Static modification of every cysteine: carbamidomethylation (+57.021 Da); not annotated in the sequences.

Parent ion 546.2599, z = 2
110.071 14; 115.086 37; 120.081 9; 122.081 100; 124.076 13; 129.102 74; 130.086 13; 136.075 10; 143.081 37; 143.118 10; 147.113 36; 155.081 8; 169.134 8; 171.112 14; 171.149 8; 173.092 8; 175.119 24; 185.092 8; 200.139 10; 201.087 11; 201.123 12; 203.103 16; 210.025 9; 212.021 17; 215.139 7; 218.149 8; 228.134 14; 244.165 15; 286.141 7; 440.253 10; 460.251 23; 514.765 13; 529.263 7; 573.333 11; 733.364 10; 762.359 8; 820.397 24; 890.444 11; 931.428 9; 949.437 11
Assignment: AAESCINQAK
Est. probability: 99%
Molecular formula: C43H74N14O17S
Calculated mass: 1090.5077 Da
Precursor mass error: -2.3 ppm
Share of listed intensity explained: 46%
Backbone bonds with an ion: 7 of 9
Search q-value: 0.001
Order taken from the database: N7-Q8
Peak labels: {"147.11": "y1+", "218.15": "y2+", "460.25": "y4+", "573.33": "y5+", "733.36": "y6+", "820.40": "y7+", "949.44": "y8+", "143.08": "b2+", "129.10": "y1-H2O+", "130.09": "y1-NH3+", "200.14": "y2-H2O+", "201.12": "y2-NH3+", "931.43": "y8-H2O+", "115.09": "a2+"}

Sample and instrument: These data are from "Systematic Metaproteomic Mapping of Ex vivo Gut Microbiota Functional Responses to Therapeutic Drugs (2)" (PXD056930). Enzymatic digestion was performed using trypsin. Note that the data were acquired on Orbitrap Exploris 480 with HCD fragmentation.